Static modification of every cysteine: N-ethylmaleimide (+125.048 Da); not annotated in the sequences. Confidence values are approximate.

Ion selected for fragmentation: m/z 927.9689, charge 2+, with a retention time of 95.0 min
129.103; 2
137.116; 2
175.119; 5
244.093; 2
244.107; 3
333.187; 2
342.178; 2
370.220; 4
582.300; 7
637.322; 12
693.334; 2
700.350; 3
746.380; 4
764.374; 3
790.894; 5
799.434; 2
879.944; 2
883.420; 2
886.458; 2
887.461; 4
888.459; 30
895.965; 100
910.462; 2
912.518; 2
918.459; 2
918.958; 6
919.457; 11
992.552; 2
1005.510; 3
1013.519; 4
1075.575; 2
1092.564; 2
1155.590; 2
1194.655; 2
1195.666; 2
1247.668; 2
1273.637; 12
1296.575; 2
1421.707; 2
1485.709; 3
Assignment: NVRPDVVM(ox)VELCPSR [fairly high]
PTMs: oxidation on M8 | Bond coverage: 4 of 14 | From protein: RE12073p (Trabd, Q9VG01) | Protein's organism: Drosophila melanogaster
Matched peaks:
129.103; 2 [n/a]
137.116; 2 [n/a]
175.119; 5 [y1]
244.093; 2 [n/a]
244.107; 3 [n/a]
333.187; 2 [n/a]
342.178; 2 [y3-17]
370.220; 4 [b3]
582.300; 7 [b5]
637.322; 12 [y10(2+)]
693.334; 2 [n/a]
700.350; 3 [y5]
746.380; 4 [n/a]
764.374; 3 [n/a]
790.894; 5 [n/a]
799.434; 2 [n/a]
879.944; 2 [n/a]
883.420; 2 [n/a]
886.458; 2 [n/a]
887.461; 4 [n/a]
888.459; 30 [n/a]
895.965; 100 [p-64(2+)]
910.462; 2 [b8-17]
912.518; 2 [n/a]
918.459; 2 [n/a]
918.958; 6 [p-18(2+)]
919.457; 11 [p-17(2+)]
992.552; 2 [n/a]
1005.510; 3 [n/a]
1013.519; 4 [n/a]
1075.575; 2 [n/a]
1092.564; 2 [n/a]
1155.590; 2 [b10]
1194.655; 2 [n/a]
1195.666; 2 [n/a]
1247.668; 2 [n/a]
1273.637; 12 [y10]
1296.575; 2 [n/a]
1421.707; 2 [y12-64]
1485.709; 3 [y12]

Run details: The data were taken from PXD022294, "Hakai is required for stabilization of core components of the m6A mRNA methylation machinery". Taxonomy: Drosophila melanogaster. Sample details: strain: S2R+; material: cells; silac mix: Hakai knockdown (heavy) vs lacZ control knockdown (light), forward. The proteins had been digested by trypsin. Instrument: Q Exactive Plus, HCD.